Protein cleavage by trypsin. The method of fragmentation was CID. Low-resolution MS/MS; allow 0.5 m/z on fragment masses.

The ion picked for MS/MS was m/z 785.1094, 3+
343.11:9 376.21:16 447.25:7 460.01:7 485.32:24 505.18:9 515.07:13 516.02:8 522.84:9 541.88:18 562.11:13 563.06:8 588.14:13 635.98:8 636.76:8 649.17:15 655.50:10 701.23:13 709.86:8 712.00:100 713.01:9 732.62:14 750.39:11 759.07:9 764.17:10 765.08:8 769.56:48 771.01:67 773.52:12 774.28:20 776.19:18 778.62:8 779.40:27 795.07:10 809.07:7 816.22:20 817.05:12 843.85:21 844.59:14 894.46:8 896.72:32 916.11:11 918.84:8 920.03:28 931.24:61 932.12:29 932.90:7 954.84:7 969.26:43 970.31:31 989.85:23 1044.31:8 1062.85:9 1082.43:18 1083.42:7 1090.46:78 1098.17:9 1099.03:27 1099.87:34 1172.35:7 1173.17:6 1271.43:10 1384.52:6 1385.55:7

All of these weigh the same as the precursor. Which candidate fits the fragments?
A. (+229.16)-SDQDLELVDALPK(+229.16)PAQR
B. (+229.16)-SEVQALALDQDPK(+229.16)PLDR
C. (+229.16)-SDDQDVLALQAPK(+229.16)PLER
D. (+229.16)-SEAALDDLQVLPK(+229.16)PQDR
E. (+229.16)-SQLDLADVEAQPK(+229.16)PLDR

D, (+229.16)-SEAALDDLQVLPK(+229.16)PQDR.

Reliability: near certain
Explained peaks: [(485.32, "y6++"), (515.07, "y4+"), (522.84, "b8++"), (541.88, "y7++"), (588.14, "b4+"), (636.76, "y15+++ or b10++"), (655.50, "y9++"), (701.23, "b5+"), (712.00, "y10++"), (769.56, "y11++"), (816.22, "b6+"), (817.05, "b6+ isotope"), (918.84, "y14++"), (920.03, "b13++"), (931.24, "b7+"), (932.12, "b7+ isotope"), (954.84, "y15++"), (969.26, "y6+"), (970.31, "y6+ isotope"), (1044.31, "b8+"), (1082.43, "y7+"), (1083.42, "y7+ isotope"), (1090.46, "b16++"), (1172.35, "b9+"), (1173.17, "b9+ isotope"), (1271.43, "b10+"), (1384.52, "b11+")]